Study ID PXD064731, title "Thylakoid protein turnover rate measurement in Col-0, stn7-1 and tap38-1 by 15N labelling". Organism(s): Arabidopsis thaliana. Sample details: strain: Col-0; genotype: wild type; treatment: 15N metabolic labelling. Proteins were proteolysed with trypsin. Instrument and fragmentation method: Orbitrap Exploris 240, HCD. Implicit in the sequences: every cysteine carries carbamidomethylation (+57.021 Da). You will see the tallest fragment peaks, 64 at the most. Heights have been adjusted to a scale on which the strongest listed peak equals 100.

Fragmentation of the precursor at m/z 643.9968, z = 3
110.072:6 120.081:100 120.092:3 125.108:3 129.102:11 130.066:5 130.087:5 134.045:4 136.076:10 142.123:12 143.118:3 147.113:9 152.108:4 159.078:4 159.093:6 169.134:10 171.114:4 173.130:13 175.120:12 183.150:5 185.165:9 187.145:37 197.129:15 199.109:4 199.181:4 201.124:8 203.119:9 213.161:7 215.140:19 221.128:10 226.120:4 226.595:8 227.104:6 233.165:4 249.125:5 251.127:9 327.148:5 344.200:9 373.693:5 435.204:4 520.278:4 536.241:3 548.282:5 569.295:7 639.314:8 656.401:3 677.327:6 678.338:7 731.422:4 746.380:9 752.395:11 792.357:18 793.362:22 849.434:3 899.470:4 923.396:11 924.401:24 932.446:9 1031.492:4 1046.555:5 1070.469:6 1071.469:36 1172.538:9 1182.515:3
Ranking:
1) LPQGDQLFVDAPEMIEK [0.90]
Mods: none
Elemental formula: C86H136N20O28S
Backbone bonds with an ion: 7 of 16
Fragment matches:
- immonium F, 120.081
- y1-18, 129.102
- b7, 752.395
- y8, 932.446
- y6, 746.380
- y1, 147.113
- b6, 639.314
- y1-17, 130.087
- y6(2+), 373.693
- a2, 183.150
- y2-17(2+), 130.066
- y9, 1031.492
- y4, 520.278
- b8, 899.470
Probable co-eluting peptide: LTFMDELMER, charge 2, m/z 642.81; its peaks: y1 175.120, b2 215.140, y3 435.204, y5 677.327, y6 792.357, y7 923.396, y8 1070.469